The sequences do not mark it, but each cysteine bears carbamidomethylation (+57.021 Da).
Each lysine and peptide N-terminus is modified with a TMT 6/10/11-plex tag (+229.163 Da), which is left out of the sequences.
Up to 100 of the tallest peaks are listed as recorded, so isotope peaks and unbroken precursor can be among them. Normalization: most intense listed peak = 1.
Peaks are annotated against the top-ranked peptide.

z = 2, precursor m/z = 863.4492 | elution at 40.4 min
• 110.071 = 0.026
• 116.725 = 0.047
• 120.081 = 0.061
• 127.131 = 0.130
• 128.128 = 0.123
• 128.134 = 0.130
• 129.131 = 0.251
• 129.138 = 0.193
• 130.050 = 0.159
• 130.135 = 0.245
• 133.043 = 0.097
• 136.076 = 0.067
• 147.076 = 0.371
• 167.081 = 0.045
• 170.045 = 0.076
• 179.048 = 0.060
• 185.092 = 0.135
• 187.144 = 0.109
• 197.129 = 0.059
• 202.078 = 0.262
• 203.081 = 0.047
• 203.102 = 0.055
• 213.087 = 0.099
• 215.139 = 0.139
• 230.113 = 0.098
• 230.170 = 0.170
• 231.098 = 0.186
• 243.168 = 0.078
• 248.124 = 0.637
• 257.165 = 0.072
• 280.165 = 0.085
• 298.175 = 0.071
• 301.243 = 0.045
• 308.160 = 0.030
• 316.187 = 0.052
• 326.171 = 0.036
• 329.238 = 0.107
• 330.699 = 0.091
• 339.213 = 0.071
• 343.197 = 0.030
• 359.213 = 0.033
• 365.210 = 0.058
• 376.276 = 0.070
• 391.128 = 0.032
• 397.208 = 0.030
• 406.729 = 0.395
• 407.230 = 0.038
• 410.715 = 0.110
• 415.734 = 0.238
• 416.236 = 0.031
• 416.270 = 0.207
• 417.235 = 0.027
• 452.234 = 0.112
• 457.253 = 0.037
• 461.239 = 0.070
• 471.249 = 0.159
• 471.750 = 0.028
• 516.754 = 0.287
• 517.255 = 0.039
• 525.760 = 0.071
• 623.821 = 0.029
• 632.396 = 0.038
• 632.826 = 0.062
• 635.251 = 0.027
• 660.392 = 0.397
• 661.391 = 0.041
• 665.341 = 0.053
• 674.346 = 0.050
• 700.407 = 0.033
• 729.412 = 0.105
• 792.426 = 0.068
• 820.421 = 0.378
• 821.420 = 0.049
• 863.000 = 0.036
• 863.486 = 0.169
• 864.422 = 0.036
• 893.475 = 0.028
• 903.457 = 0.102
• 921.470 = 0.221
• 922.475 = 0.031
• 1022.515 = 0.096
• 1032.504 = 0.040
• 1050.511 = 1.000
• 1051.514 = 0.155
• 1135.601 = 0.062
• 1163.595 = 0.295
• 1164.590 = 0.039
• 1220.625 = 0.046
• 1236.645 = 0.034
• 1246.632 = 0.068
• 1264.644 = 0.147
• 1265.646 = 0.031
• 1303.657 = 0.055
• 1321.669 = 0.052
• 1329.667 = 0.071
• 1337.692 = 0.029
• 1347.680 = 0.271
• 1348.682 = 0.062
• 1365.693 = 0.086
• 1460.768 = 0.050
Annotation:
ion	m/z
y1	147.076
y2	248.124
b1	329.238
b2	416.270
b4	660.392
b5	820.421
b6	921.470
b7	1050.511
b8	1163.595
b9	1264.644
b10	1365.693
y2-H2O	230.113
y2-NH3	231.098
y3-H2O	343.197
b6-H2O	903.457
b7-H2O	1032.504
b9-H2O	1246.632
b10-H2O	1347.680
b11-H2O	1460.768
a1	301.243
a4	632.396
a5	792.426
a6	893.475
a7	1022.515
a8	1135.601
a9	1236.645
a10	1337.692
int SP-H2O	167.081
int SP	185.092
int LT-CO	187.144
int LT-H2O	197.129
int TT	203.102
int LT	215.139
int LTT-H2O	298.175
int LTT	316.187
int CTE	391.128
int TTLT	417.235
int PFCTE	635.251
F immonium	120.081
C(cam) immonium	133.043
tag ion	230.170
reporter ion	127.131
reporter ion	128.128
reporter ion	128.134
reporter ion	129.131
reporter ion	129.138
reporter ion	130.135
b4 isotope	661.391
b5 isotope	821.420
b6 isotope	922.475
b7 isotope	1051.514
b8 isotope	1164.590
b9 isotope	1265.646
b10-H2O isotope	1348.682
Putative peptide: VSPFCTELTTLTQ (low, 50%); else VSPFCTELTTITQ (low, 50%)

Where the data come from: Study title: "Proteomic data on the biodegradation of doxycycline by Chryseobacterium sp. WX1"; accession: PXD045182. This one is from Chryseobacterium sp. P567. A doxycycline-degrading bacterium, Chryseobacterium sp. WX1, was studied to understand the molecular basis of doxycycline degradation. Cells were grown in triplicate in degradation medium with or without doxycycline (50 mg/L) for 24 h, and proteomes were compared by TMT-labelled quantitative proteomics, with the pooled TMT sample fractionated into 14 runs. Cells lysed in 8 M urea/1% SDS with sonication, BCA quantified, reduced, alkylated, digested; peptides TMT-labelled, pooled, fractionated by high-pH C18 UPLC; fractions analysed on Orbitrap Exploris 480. Sample conditions: strain: WX1; material: cells; time: 24 h; medium: doxycycline degradation medium. Proteins were subjected to digestion with trypsin. Instrument used: Orbitrap Exploris 480. Fragmentation used: HCD.